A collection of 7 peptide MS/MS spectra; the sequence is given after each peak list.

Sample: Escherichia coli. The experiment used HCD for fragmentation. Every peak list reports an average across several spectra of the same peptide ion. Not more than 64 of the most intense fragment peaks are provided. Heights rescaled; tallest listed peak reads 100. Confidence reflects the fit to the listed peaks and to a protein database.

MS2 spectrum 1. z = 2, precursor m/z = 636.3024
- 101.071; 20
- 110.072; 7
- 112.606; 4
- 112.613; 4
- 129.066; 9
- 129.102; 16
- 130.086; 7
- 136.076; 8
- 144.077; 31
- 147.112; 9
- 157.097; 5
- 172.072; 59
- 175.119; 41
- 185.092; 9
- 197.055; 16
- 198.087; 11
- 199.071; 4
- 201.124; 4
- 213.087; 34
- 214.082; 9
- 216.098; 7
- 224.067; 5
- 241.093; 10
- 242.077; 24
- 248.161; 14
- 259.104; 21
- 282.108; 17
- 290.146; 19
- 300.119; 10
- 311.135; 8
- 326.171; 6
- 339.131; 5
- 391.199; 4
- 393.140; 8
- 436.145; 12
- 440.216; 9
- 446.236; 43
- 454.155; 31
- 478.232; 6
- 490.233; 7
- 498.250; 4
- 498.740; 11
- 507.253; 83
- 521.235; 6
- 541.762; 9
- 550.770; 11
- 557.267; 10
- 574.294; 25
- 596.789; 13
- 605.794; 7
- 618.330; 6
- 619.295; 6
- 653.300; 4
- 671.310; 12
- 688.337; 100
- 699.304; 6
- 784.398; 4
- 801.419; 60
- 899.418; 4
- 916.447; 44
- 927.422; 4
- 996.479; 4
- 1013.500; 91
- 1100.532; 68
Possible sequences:
1. (carb)-QSPDINQGVDR: 99%
Monoisotopic mass: 1270.5902 Da
Source protein: S-adenosylmethionine synthase (metK, P0A817)
Annotation:
- 101.071; 20 <immonium Q>
- 110.072; 7 <?>
- 112.606; 4 <?>
- 112.613; 4 <?>
- 129.066; 9 <?>
- 129.102; 16 <GV-CO internal>
- 130.086; 7 <?>
- 136.076; 8 <?>
- 144.077; 31 <a1>
- 147.112; 9 <?>
- 157.097; 5 <GV internal>
- 172.072; 59 <b1>
- 175.119; 41 <y1>
- 185.092; 9 <SP internal>
- 197.055; 16 <?>
- 198.087; 11 <?>
- 199.071; 4 <?>
- 201.124; 4 <?>
- 213.087; 34 <PD internal>
- 214.082; 9 <?>
- 216.098; 7 <?>
- 224.067; 5 <?>
- 241.093; 10 <b2-H2O>
- 242.077; 24 <b2-NH3>
- 248.161; 14 <?>
- 259.104; 21 <b2>
- 282.108; 17 <SPD-H2O internal>
- 290.146; 19 <y2>
- 300.119; 10 <SPD internal>
- 311.135; 8 <?>
- 326.171; 6 <PDI internal>
- 339.131; 5 <b3-NH3>
- 391.199; 4 <?>
- 393.140; 8 <?>
- 436.145; 12 <?>
- 440.216; 9 <PDIN internal>
- 446.236; 43 <y4>
- 454.155; 31 <b4-NH3>
- 478.232; 6 <?>
- 490.233; 7 <?>
- 498.250; 4 <y9-H2O++>
- 498.740; 11 <y9-NH3++>
- 507.253; 83 <y9++>
- 521.235; 6 <?>
- 541.762; 9 <y10-H2O++>
- 550.770; 11 <y10++>
- 557.267; 10 <y5-NH3>
- 574.294; 25 <y5>
- 596.789; 13 <?>
- 605.794; 7 <?>
- 618.330; 6 <?>
- 619.295; 6 <?>
- 653.300; 4 <?>
- 671.310; 12 <y6-NH3>
- 688.337; 100 <y6>
- 699.304; 6 <?>
- 784.398; 4 <y7-NH3>
- 801.419; 60 <y7>
- 899.418; 4 <y8-NH3>
- 916.447; 44 <y8>
- 927.422; 4 <?>
- 996.479; 4 <y9-NH3>
- 1013.500; 91 <y9>
- 1100.532; 68 <y10>

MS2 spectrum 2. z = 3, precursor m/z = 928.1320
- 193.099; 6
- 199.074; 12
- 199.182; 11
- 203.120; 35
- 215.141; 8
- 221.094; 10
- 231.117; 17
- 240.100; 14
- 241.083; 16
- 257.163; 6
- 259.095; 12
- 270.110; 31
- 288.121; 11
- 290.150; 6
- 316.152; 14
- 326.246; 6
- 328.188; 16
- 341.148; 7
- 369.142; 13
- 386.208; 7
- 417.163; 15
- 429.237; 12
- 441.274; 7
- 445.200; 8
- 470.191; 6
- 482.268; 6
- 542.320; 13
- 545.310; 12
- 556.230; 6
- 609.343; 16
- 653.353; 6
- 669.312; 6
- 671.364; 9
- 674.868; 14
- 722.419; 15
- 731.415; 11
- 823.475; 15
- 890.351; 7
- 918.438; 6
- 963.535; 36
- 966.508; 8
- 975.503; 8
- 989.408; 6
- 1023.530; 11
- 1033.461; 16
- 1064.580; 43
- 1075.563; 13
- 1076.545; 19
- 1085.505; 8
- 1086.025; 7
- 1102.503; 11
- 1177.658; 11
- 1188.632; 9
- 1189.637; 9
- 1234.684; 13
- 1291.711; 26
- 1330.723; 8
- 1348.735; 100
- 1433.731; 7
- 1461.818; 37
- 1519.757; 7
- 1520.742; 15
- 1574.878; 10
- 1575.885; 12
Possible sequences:
1. ASEEQETDVLLIGGGIM(ox)S(ac)ATLGTYLR: 90%
Monoisotopic mass: 2781.3742 Da
Source protein: Malate:quinone oxidoreductase (mqo, P33940)
Annotation:
- 193.099; 6 <?>
- 199.074; 12 <?>
- 199.182; 11 <?>
- 203.120; 35 <?>
- 215.141; 8 <?>
- 221.094; 10 <?>
- 231.117; 17 <?>
- 240.100; 14 <?>
- 241.083; 16 <?>
- 257.163; 6 <?>
- 259.095; 12 <?>
- 270.110; 31 <b3-H2O>
- 288.121; 11 <b3>
- 290.150; 6 <?>
- 316.152; 14 <?>
- 326.246; 6 <?>
- 328.188; 16 <?>
- 341.148; 7 <?>
- 369.142; 13 <?>
- 386.208; 7 <?>
- 417.163; 15 <b4>
- 429.237; 12 <?>
- 441.274; 7 <?>
- 445.200; 8 <?>
- 470.191; 6 <?>
- 482.268; 6 <?>
- 542.320; 13 <?>
- 545.310; 12 <?>
- 556.230; 6 <?>
- 609.343; 16 <y5>
- 653.353; 6 <?>
- 669.312; 6 <?>
- 671.364; 9 <?>
- 674.868; 14 <?>
- 722.419; 15 <y6>
- 731.415; 11 <?>
- 823.475; 15 <y7>
- 890.351; 7 <b8>
- 918.438; 6 <?>
- 963.535; 36 <?>
- 966.508; 8 <?>
- 975.503; 8 <?>
- 989.408; 6 <b9>
- 1023.530; 11 <y9>
- 1033.461; 16 <?>
- 1064.580; 43 <?>
- 1075.563; 13 <?>
- 1076.545; 19 <?>
- 1085.505; 8 <b10-NH3>
- 1086.025; 7 <?>
- 1102.503; 11 <b10>
- 1177.658; 11 <?>
- 1188.632; 9 <?>
- 1189.637; 9 <?>
- 1234.684; 13 <?>
- 1291.711; 26 <?>
- 1330.723; 8 <?>
- 1348.735; 100 <?>
- 1433.731; 7 <?>
- 1461.818; 37 <?>
- 1519.757; 7 <?>
- 1520.742; 15 <?>
- 1574.878; 10 <?>
- 1575.885; 12 <?>

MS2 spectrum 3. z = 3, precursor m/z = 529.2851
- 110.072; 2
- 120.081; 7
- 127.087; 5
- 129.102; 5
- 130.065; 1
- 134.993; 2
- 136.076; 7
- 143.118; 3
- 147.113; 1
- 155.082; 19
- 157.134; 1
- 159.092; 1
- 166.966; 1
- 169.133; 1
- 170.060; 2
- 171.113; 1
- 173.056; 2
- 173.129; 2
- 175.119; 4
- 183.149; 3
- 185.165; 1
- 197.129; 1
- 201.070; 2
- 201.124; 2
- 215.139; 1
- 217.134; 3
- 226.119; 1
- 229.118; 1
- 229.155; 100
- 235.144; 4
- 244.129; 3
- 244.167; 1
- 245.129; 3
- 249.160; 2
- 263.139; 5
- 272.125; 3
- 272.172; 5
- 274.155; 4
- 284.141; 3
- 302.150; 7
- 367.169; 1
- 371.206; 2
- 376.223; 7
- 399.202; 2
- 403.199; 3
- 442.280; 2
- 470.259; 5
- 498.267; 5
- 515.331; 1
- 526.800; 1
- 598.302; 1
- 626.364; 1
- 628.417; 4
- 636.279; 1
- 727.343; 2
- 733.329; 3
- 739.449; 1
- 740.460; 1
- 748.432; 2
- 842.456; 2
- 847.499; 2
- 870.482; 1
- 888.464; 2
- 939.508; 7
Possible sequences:
1. DGVVYLPCIKPEPR: 99%
Monoisotopic mass: 1584.8334 Da
Source protein: DNA-binding transcriptional dual regulator OxyR (oxyR, P0ACQ4)
Annotation:
- 110.072; 2 <?>
- 120.081; 7 <?>
- 127.087; 5 <?>
- 129.102; 5 <?>
- 130.065; 1 <?>
- 134.993; 2 <?>
- 136.076; 7 <immonium Y>
- 143.118; 3 <?>
- 147.113; 1 <?>
- 155.082; 19 <?>
- 157.134; 1 <?>
- 159.092; 1 <?>
- 166.966; 1 <?>
- 169.133; 1 <?>
- 170.060; 2 <?>
- 171.113; 1 <?>
- 173.056; 2 <b2>
- 173.129; 2 <?>
- 175.119; 4 <y1>
- 183.149; 3 <?>
- 185.165; 1 <?>
- 197.129; 1 <?>
- 201.070; 2 <?>
- 201.124; 2 <?>
- 215.139; 1 <?>
- 217.134; 3 <?>
- 226.119; 1 <?>
- 229.118; 1 <?>
- 229.155; 100 <?>
- 235.144; 4 <?>
- 244.129; 3 <a3>
- 244.167; 1 <?>
- 245.129; 3 <?>
- 249.160; 2 <?>
- 263.139; 5 <?>
- 272.125; 3 <b3>
- 272.172; 5 <y2>
- 274.155; 4 <?>
- 284.141; 3 <?>
- 302.150; 7 <?>
- 367.169; 1 <?>
- 371.206; 2 <?>
- 376.223; 7 <?>
- 399.202; 2 <?>
- 403.199; 3 <?>
- 442.280; 2 <?>
- 470.259; 5 <y8++>
- 498.267; 5 <y4>
- 515.331; 1 <?>
- 526.800; 1 <y9++>
- 598.302; 1 <?>
- 626.364; 1 <y5>
- 628.417; 4 <?>
- 636.279; 1 <?>
- 727.343; 2 <?>
- 733.329; 3 <?>
- 739.449; 1 <y6>
- 740.460; 1 <?>
- 748.432; 2 <?>
- 842.456; 2 <y7>
- 847.499; 2 <?>
- 870.482; 1 <?>
- 888.464; 2 <?>
- 939.508; 7 <y8>

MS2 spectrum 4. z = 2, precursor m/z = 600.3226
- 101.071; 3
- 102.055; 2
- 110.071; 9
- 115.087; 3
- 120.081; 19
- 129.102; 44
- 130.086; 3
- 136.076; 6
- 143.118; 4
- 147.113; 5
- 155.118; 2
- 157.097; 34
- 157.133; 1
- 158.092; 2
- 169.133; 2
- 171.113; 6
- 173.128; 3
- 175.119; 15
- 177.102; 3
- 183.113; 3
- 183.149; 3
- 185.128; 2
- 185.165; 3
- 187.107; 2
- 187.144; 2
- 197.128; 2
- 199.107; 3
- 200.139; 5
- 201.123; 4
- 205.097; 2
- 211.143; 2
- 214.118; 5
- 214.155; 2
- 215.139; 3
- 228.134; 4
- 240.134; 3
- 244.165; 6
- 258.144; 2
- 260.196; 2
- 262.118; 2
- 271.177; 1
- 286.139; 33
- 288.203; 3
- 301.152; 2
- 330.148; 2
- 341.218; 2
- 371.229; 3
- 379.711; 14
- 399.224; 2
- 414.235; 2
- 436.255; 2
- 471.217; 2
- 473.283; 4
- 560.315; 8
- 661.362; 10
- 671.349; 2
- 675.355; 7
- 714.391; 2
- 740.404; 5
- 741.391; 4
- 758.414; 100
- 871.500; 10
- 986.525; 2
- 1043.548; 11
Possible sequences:
1. (carb)-LGDLPTSGQIR: 99%
Monoisotopic mass: 1198.6306 Da
Source protein: DNA-directed RNA polymerase subunit beta (rpoB, P0A8V2)
Annotation:
- 101.071; 3 <immonium Q>
- 102.055; 2 <?>
- 110.071; 9 <?>
- 115.087; 3 <?>
- 120.081; 19 <?>
- 129.102; 44 <a1>
- 130.086; 3 <?>
- 136.076; 6 <?>
- 143.118; 4 <?>
- 147.113; 5 <?>
- 155.118; 2 <?>
- 157.097; 34 <b1>
- 157.133; 1 <?>
- 158.092; 2 <y1-NH3>
- 169.133; 2 <?>
- 171.113; 6 <PT-CO internal>
- 173.128; 3 <?>
- 175.119; 15 <y1>
- 177.102; 3 <?>
- 183.113; 3 <?>
- 183.149; 3 <LP-CO internal>
- 185.128; 2 <?>
- 185.165; 3 <?>
- 187.107; 2 <?>
- 187.144; 2 <?>
- 197.128; 2 <?>
- 199.107; 3 <PT internal>
- 200.139; 5 <?>
- 201.123; 4 <?>
- 205.097; 2 <?>
- 211.143; 2 <LP internal>
- 214.118; 5 <b2>
- 214.155; 2 <?>
- 215.139; 3 <?>
- 228.134; 4 <?>
- 240.134; 3 <?>
- 244.165; 6 <?>
- 258.144; 2 <?>
- 260.196; 2 <?>
- 262.118; 2 <?>
- 271.177; 1 <y2-NH3>
- 286.139; 33 <GDL internal>
- 288.203; 3 <y2>
- 301.152; 2 <a3>
- 330.148; 2 <?>
- 341.218; 2 <?>
- 371.229; 3 <?>
- 379.711; 14 <y7++>
- 399.224; 2 <LPTS internal>
- 414.235; 2 <?>
- 436.255; 2 <y8++>
- 471.217; 2 <PTSGQ internal>
- 473.283; 4 <y4>
- 560.315; 8 <y5>
- 661.362; 10 <y6>
- 671.349; 2 <?>
- 675.355; 7 <?>
- 714.391; 2 <?>
- 740.404; 5 <y7-H2O>
- 741.391; 4 <y7-NH3>
- 758.414; 100 <y7>
- 871.500; 10 <y8>
- 986.525; 2 <y9>
- 1043.548; 11 <y10>

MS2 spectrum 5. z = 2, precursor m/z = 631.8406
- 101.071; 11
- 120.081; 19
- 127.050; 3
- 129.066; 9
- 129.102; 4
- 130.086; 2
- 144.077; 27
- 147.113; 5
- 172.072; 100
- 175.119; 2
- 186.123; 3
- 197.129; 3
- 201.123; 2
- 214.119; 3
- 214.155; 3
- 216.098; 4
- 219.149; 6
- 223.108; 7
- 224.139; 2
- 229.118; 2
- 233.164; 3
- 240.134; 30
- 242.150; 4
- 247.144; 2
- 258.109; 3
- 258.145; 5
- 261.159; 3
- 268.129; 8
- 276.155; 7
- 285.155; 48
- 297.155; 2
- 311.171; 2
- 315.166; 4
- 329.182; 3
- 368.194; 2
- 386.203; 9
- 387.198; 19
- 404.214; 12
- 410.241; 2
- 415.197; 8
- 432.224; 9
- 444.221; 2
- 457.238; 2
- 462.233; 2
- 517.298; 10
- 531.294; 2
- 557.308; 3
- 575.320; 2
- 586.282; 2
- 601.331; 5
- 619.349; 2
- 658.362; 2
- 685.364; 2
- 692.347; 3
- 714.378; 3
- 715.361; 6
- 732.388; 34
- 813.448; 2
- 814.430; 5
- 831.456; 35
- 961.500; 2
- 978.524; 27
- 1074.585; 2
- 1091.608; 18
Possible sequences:
1. (carb)-QLFVNTLQEK: 99%
Monoisotopic mass: 1261.6667 Da
Source protein: Aspartate aminotransferase (aspC, P00509)
Annotation:
- 101.071; 11 <immonium Q>
- 120.081; 19 <immonium F>
- 127.050; 3 <?>
- 129.066; 9 <?>
- 129.102; 4 <y1-H2O>
- 130.086; 2 <y1-NH3>
- 144.077; 27 <a1>
- 147.113; 5 <y1>
- 172.072; 100 <b1>
- 175.119; 2 <?>
- 186.123; 3 <VN-CO internal>
- 197.129; 3 <?>
- 201.123; 2 <?>
- 214.119; 3 <VN internal>
- 214.155; 3 <LQ-CO internal>
- 216.098; 4 <NT internal>
- 219.149; 6 <FV-CO internal>
- 223.108; 7 <?>
- 224.139; 2 <?>
- 229.118; 2 <?>
- 233.164; 3 <LF-CO internal>
- 240.134; 30 <?>
- 242.150; 4 <LQ internal>
- 247.144; 2 <FV internal>
- 258.109; 3 <QE internal>
- 258.145; 5 <y2-H2O>
- 261.159; 3 <LF internal>
- 268.129; 8 <b2-NH3>
- 276.155; 7 <y2>
- 285.155; 48 <b2>
- 297.155; 2 <VNT-H2O internal>
- 311.171; 2 <NTL-H2O internal>
- 315.166; 4 <VNT internal>
- 329.182; 3 <NTL internal>
- 368.194; 2 <?>
- 386.203; 9 <y3-H2O>
- 387.198; 19 <?>
- 404.214; 12 <y3>
- 410.241; 2 <?>
- 415.197; 8 <b3-NH3>
- 432.224; 9 <b3>
- 444.221; 2 <?>
- 457.238; 2 <NTLQ internal>
- 462.233; 2 <FVNT internal>
- 517.298; 10 <y4>
- 531.294; 2 <b4>
- 557.308; 3 <?>
- 575.320; 2 <?>
- 586.282; 2 <?>
- 601.331; 5 <?>
- 619.349; 2 <?>
- 658.362; 2 <?>
- 685.364; 2 <?>
- 692.347; 3 <?>
- 714.378; 3 <y6-H2O>
- 715.361; 6 <y6-NH3>
- 732.388; 34 <y6>
- 813.448; 2 <y7-H2O>
- 814.430; 5 <y7-NH3>
- 831.456; 35 <y7>
- 961.500; 2 <y8-NH3>
- 978.524; 27 <y8>
- 1074.585; 2 <y9-NH3>
- 1091.608; 18 <y9>

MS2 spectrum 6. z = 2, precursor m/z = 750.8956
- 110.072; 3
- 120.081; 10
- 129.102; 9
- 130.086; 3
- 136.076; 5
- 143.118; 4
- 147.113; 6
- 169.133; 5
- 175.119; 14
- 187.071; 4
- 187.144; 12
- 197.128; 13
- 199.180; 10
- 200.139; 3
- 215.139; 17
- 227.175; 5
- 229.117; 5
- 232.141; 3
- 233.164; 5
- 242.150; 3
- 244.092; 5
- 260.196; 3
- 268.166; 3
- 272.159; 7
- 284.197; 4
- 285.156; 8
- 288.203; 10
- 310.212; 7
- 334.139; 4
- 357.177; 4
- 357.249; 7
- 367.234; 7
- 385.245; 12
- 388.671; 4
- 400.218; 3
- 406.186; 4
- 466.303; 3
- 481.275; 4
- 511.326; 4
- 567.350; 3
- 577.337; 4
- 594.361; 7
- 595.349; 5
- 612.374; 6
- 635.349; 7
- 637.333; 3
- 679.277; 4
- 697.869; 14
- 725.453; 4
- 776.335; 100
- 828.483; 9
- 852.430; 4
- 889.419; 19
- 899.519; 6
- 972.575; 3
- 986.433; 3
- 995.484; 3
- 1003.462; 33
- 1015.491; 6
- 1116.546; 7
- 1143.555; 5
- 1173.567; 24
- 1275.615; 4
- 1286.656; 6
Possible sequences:
1. ITIGLNLPSGEM(carb)GR: 99%
Monoisotopic mass: 1499.7766 Da
Source protein: Aspartate carbamoyltransferase regulatory chain (pyrI, P0A7F3)
Annotation:
- 110.072; 3 <?>
- 120.081; 10 <?>
- 129.102; 9 <?>
- 130.086; 3 <?>
- 136.076; 5 <?>
- 143.118; 4 <?>
- 147.113; 6 <?>
- 169.133; 5 <?>
- 175.119; 14 <y1>
- 187.071; 4 <GE internal>
- 187.144; 12 <a2>
- 197.128; 13 <b2-H2O>
- 199.180; 10 <?>
- 200.139; 3 <?>
- 215.139; 17 <b2>
- 227.175; 5 <?>
- 229.117; 5 <?>
- 232.141; 3 <y2>
- 233.164; 5 <?>
- 242.150; 3 <?>
- 244.092; 5 <?>
- 260.196; 3 <?>
- 268.166; 3 <?>
- 272.159; 7 <TIG internal>
- 284.197; 4 <IGL internal>
- 285.156; 8 <GLN internal>
- 288.203; 10 <?>
- 310.212; 7 <b3-H2O>
- 334.139; 4 <?>
- 357.177; 4 <?>
- 357.249; 7 <a4>
- 367.234; 7 <b4-H2O>
- 385.245; 12 <b4>
- 388.671; 4 <y7++>
- 400.218; 3 <?>
- 406.186; 4 <y3>
- 466.303; 3 <?>
- 481.275; 4 <?>
- 511.326; 4 <?>
- 567.350; 3 <?>
- 577.337; 4 <?>
- 594.361; 7 <b6-H2O>
- 595.349; 5 <b6-NH3>
- 612.374; 6 <b6>
- 635.349; 7 <?>
- 637.333; 3 <?>
- 679.277; 4 <y6>
- 697.869; 14 <?>
- 725.453; 4 <b7>
- 776.335; 100 <y7>
- 828.483; 9 <?>
- 852.430; 4 <?>
- 889.419; 19 <y8>
- 899.519; 6 <?>
- 972.575; 3 <?>
- 986.433; 3 <y9-NH3>
- 995.484; 3 <?>
- 1003.462; 33 <y9>
- 1015.491; 6 <?>
- 1116.546; 7 <y10>
- 1143.555; 5 <?>
- 1173.567; 24 <y11>
- 1275.615; 4 <?>
- 1286.656; 6 <y12>

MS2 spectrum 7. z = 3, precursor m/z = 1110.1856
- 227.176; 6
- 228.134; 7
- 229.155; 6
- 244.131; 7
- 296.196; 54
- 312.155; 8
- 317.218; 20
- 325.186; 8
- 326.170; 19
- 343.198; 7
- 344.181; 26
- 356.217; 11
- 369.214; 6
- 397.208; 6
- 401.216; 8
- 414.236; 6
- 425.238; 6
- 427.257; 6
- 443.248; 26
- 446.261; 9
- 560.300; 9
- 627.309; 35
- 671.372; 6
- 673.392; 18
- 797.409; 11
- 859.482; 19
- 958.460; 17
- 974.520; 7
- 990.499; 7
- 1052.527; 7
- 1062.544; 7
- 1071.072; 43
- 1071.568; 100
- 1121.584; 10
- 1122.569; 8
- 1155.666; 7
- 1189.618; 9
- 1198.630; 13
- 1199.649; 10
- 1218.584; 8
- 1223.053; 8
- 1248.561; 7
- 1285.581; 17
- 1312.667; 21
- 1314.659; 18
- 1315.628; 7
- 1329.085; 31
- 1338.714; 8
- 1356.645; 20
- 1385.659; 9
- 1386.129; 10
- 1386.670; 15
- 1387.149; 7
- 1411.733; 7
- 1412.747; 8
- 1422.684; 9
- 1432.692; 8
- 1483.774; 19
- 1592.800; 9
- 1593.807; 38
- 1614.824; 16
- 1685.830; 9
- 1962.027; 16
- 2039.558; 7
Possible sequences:
1. VTLELSGC(cam)PIDADGF(deam)C(cam)PMDKFDSVLNEAVK: 90%
Monoisotopic mass: 3327.5349 Da
Source protein: Glucose-1-phosphatase (agp, P19926)
Annotation:
- 227.176; 6 <?>
- 228.134; 7 <?>
- 229.155; 6 <y2-NH3>
- 244.131; 7 <?>
- 296.196; 54 <b3-H2O>
- 312.155; 8 <?>
- 317.218; 20 <y3>
- 325.186; 8 <?>
- 326.170; 19 <PID internal>
- 343.198; 7 <?>
- 344.181; 26 <TLE internal>
- 356.217; 11 <LEL internal>
- 369.214; 6 <?>
- 397.208; 6 <PIDA internal>
- 401.216; 8 <?>
- 414.236; 6 <SVLN internal>
- 425.238; 6 <b4-H2O>
- 427.257; 6 <?>
- 443.248; 26 <b4>
- 446.261; 9 <y4>
- 560.300; 9 <y5>
- 627.309; 35 <?>
- 671.372; 6 <?>
- 673.392; 18 <y6>
- 797.409; 11 <?>
- 859.482; 19 <y8>
- 958.460; 17 <?>
- 974.520; 7 <y9>
- 990.499; 7 <?>
- 1052.527; 7 <b10-H2O>
- 1062.544; 7 <?>
- 1071.072; 43 <?>
- 1071.568; 100 <?>
- 1121.584; 10 <y10>
- 1122.569; 8 <y10 M+1>
- 1155.666; 7 <?>
- 1189.618; 9 <?>
- 1198.630; 13 <?>
- 1199.649; 10 <?>
- 1218.584; 8 <?>
- 1223.053; 8 <?>
- 1248.561; 7 <?>
- 1285.581; 17 <?>
- 1312.667; 21 <?>
- 1314.659; 18 <?>
- 1315.628; 7 <?>
- 1329.085; 31 <?>
- 1338.714; 8 <?>
- 1356.645; 20 <?>
- 1385.659; 9 <?>
- 1386.129; 10 <?>
- 1386.670; 15 <?>
- 1387.149; 7 <y25++>
- 1411.733; 7 <?>
- 1412.747; 8 <?>
- 1422.684; 9 <?>
- 1432.692; 8 <?>
- 1483.774; 19 <?>
- 1592.800; 9 <y14>
- 1593.807; 38 <?>
- 1614.824; 16 <?>
- 1685.830; 9 <?>
- 1962.027; 16 <?>
- 2039.558; 7 <?>